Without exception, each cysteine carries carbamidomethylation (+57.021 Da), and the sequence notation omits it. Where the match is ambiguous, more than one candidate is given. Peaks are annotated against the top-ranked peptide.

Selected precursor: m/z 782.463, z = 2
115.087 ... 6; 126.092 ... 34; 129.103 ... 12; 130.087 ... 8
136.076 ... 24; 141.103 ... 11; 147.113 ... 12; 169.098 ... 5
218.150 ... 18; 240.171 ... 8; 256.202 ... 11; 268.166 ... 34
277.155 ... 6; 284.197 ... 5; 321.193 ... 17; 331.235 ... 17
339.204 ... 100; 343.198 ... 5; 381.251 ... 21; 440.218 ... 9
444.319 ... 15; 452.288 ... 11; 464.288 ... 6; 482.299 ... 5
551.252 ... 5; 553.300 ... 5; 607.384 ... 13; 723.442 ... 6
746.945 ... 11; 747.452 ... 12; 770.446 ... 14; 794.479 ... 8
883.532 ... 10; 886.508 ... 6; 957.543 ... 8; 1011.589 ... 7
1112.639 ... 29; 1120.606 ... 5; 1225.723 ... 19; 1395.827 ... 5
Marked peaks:
| m/z | ion |
|---|---|
| 147.113 | y1 +K |
| 218.150 | y2 +A |
| 331.235 | y3 +L |
| 444.319 | y4 +L |
| 607.384 | y5 +Y |
| 770.446 | y6 +Y |
| 883.532 | y7 +L |
| 1011.589 | y8 +Q |
| 1112.639 | y9 +T |
| 1225.723 | y10 +L |
| 1395.827 | y11 +K(+42.01) |
| 746.945 | y12^2 +P |
| 169.098 | b2 +AP |
| 339.204 | b3 +K(+42.01) |
| 452.288 | b4 +L |
| 794.479 | b7 +TQL |
| 957.543 | b8 +Y |
| 1120.606 | b9 +Y |
| 129.103 | y1-H2O |
| 130.087 | y1-NH3 |
| 321.193 | b3-H2O |
| 141.103 | a2 |
| 240.171 | PK(+42.01)-CO internal |
| 256.202 | K(+42.01)L-CO internal |
| 268.166 | PK(+42.01) internal |
| 277.155 | LY internal |
| 284.197 | K(+42.01)L internal |
| 343.198 | LTQ internal |
| 381.251 | PK(+42.01)L internal |
| 440.218 | LYY internal |
| 482.299 | PK(+42.01)LT internal |
| 553.300 | LYYL internal |
| 723.442 | PK(+42.01)LTQL internal |
| 126.092 | immonium K(ac)-NH3 |
| 136.076 | immonium Y |
| 747.452 | y12^2 M+1 |
Top hit: APK(+42.01)LTQLYYLLAK
Posterior probability: 50%
Also possible: (+42.01)-APKLTQLYYLLAK (confidence 50%)
The fragments leave the site open.
Source protein: ADP-ribosylhydrolase ARH1 (ADPRH, P54922) | Location: 73-85 | Neutral mass: 1562.911 Da

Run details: Taxonomy: Homo sapiens. Proteolysis was carried out with trypsin. The fragmentation method was HCD.